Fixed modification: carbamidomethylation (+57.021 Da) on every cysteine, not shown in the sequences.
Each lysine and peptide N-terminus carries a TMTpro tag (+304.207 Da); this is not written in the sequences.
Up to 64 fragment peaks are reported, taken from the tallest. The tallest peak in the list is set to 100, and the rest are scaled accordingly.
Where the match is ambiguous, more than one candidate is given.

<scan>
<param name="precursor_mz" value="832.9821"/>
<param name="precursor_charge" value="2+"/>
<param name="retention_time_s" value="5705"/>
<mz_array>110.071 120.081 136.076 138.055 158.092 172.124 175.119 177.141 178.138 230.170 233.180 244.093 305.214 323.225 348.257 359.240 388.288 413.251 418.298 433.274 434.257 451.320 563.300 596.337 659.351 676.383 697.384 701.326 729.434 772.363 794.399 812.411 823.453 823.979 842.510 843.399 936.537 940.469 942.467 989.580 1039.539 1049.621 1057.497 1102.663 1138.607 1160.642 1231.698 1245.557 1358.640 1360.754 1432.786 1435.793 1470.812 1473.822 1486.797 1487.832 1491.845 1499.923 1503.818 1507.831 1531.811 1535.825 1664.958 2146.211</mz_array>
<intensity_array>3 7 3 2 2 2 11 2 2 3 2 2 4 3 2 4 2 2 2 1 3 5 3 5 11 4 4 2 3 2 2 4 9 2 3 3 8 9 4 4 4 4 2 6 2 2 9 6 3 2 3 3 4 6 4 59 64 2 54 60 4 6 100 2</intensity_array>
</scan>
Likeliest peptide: EELFLLQEALR (0.99)
Chemical formula: C70[13C]7H126N16[15N]2O22; Mass error: +1.6 ppm; Matched intensity: 34%; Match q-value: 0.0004; Protein: Kinesin-like protein KIF21B (Kif21b, F1M5N7)
Fragment assignments: 120.081 [imm. F], 158.092 [y1-NH3+], 175.119 [y1+], 305.214 [cleaved tag], 359.240 [y3+], 434.257 [b1+], 563.300 [b2+], 676.383 [b3+], 823.453 [b4+], 823.979 [parent-H2O++], 842.510 [y7+], 936.537 [b5+], 989.580 [y8+], 1049.621 [b6+], 1102.663 [y9+], 1231.698 [y10+], 1473.822 [b10-NH3+], 1664.958 [parent+]

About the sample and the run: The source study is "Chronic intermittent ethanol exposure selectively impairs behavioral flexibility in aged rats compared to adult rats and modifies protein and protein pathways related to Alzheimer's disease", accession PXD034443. The sample originates from Rattus norvegicus. Recorded for this sample: material: hippocampus; time: aged (70 weeks old at start); tmt mix: ethanol gavage and water gavage rats; fraction: 2. Proteolytic enzyme: trypsin. The peptides were measured on Q Exactive HF.